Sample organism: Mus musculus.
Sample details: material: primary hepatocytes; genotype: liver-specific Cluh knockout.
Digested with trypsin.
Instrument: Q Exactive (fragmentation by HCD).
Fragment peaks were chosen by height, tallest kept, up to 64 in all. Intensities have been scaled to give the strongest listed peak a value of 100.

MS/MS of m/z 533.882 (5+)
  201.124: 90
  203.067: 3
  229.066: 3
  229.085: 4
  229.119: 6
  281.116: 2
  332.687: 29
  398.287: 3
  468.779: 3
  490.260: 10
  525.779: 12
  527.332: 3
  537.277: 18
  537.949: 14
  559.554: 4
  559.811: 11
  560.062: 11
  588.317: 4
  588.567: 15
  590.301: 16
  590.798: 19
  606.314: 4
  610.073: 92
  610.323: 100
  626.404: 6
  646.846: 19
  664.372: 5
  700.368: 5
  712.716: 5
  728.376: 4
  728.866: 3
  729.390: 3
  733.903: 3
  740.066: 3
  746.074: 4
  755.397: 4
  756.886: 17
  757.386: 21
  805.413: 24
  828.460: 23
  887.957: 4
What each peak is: [(664.37, "y4"), (332.69, "y4++"), (490.26, "y7++"), (525.78, "y8++"), (590.30, "y9++"), (646.85, "y10++"), (728.38, "y11++"), (756.89, "y12++"), (805.41, "y13++"), (537.28, "y13+++"), (712.72, "y17+++"), (229.12, "b2"), (201.12, "a2"), (203.07, "internal-SD"), (398.29, "internal-RLK"), (527.33, "internal-ERLK"), (590.80, "y9++ isotope"), (757.39, "y12++ isotope")]
Assignment: DISDVERLKPGYLEATVDWFRR
Est. probability: 0.90
Modified residues: none | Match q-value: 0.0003